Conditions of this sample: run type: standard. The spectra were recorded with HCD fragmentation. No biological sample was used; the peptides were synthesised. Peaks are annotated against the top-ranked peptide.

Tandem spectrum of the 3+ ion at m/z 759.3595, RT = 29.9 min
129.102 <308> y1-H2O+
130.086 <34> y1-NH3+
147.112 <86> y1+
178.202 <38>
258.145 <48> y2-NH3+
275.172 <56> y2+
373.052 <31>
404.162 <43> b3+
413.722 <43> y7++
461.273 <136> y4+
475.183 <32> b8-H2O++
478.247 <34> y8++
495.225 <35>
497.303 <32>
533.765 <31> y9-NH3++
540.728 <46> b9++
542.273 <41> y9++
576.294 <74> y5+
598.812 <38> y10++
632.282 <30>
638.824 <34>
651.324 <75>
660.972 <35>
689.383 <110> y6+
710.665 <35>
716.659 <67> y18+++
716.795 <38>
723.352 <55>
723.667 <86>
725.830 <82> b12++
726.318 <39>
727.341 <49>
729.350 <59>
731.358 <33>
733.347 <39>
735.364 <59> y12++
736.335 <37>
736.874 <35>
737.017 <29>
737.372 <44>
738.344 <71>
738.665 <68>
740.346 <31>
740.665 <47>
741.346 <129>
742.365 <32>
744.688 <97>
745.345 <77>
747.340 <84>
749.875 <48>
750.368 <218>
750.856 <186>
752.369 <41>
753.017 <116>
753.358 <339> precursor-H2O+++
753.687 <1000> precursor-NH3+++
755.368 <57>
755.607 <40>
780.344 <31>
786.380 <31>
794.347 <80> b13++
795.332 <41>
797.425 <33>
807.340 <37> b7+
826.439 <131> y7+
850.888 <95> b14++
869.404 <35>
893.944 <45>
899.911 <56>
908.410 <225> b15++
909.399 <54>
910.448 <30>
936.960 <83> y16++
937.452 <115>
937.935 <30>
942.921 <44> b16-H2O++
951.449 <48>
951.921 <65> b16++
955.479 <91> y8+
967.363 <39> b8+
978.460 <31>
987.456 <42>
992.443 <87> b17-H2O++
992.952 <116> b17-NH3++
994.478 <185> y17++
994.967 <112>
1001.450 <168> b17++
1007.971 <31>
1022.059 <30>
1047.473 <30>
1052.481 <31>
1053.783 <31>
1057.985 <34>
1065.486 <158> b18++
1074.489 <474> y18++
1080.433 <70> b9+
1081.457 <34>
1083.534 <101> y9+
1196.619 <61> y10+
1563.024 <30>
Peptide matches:
- KC[Carbamidomethyl]DSSQTC[Carbamidomethyl]LLQEHLDSVQK (confidence 99%)
PTMs: carbamidomethylation on C2 and carbamidomethylation on C8 | Chemical formula: C92H154N28O35S2 | Error: -0.3 ppm | Intensity explained: 61% | Bonds covered: 15 of 18 | Measured neutral mass: 2275.057 Da | Stretches of unproven order: S4-T7